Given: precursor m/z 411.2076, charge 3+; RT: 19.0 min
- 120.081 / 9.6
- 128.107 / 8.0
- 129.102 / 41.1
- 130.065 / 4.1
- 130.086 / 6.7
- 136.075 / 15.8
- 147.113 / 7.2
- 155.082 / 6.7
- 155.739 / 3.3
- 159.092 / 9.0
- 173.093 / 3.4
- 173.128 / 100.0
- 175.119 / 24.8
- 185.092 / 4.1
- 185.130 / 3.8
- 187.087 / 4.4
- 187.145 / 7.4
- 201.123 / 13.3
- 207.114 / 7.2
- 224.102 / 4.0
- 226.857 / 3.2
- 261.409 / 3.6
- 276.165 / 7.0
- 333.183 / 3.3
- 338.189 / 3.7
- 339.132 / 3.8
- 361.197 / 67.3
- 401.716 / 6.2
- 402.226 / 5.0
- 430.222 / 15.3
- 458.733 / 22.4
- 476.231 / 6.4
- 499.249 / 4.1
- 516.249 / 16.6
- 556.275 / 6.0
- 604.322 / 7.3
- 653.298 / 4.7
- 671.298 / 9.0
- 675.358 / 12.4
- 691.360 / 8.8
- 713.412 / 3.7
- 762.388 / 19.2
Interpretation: TVDGPSAKDWR
Estimated probability: 99%
Modifications: none | Formula: C53H82N16O18 | Precursor error: +1.4 ppm | Intensity explained: 64% | Cleavages seen: 9 of 10 | Neutral mass: 1230.601 Da
Labelled peaks: 175.119 y1, 361.197 y2, 476.231 y3, 604.322 y4, 675.358 y5, 338.189 y5++, 762.388 y6, 430.222 y7++, 458.733 y8++, 516.249 y9++, 201.123 b2, 173.128 a2, 155.082 GP internal, 185.092 PS internal, 499.249 PSAKD internal, 159.092 immonium W

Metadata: Enzyme: trypsin. The spectra were recorded on Q Exactive HF.